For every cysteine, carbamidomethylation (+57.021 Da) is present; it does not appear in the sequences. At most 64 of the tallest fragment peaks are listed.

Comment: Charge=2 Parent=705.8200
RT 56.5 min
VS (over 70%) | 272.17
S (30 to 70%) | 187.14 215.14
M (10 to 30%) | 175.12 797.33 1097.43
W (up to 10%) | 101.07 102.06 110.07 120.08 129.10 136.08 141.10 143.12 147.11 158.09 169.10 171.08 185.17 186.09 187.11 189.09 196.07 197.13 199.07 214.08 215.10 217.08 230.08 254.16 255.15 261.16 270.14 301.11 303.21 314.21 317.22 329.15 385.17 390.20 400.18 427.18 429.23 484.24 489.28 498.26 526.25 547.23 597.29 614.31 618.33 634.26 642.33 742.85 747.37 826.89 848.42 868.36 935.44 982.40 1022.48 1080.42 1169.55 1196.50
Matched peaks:
| m/z | ion |
|---|---|
| 175.12 | y1 +R |
| 272.17 | y2 +P |
| 547.23 | y4 +CD |
| 634.26 | y5 +S |
| 797.33 | y6 +Y |
| 868.36 | y7 +A |
| 982.40 | y8 +N |
| 1097.43 | y9 +D |
| 1196.50 | y10 +V |
| 215.14 | b2 +TL |
| 314.21 | b3 +V |
| 429.23 | b4 +D |
| 614.31 | b6 +NA |
| 158.09 | y1-NH3 |
| 254.16 | y2-H2O |
| 255.15 | y2-NH3 |
| 1080.42 | y9-NH3 |
| 197.13 | b2-H2O |
| 526.25 | b5-NH3 |
| 597.29 | b6-NH3 |
| 187.14 | a2 |
| 186.09 | int(NA) |
| 187.11 | int(VD-CO) |
| 215.10 | int(VD) |
| 230.08 | int(DN) |
| 301.11 | int(DNA) |
| 329.15 | int(VDN) |
| 400.18 | int(VDNA) |
| 136.08 | imm Y |
Putative IDs:
1. TLVDNAYSCDPR (secure)
Modified residues: only the fixed ones
Mass error: +0.7 ppm
Protein's organism: Mus musculus
Residues whose order the peaks leave open: T1-L2, C9-D10
Probable second peptide in the scan: GSSETPATDVFSSTEEGEKR, 3+, precursor 705.32. Ions: y2 303.21, y4 489.28, y6 747.37, y8 935.44, y9 1022.48, y10 1169.55

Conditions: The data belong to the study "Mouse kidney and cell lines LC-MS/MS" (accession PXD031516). Source organism: Mus musculus. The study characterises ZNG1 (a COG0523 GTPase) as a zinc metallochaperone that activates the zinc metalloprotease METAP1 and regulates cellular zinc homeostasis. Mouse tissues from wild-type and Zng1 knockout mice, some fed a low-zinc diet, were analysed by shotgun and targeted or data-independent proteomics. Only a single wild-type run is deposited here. The digest was prepared with trypsin. Precursor fragmentation: HCD.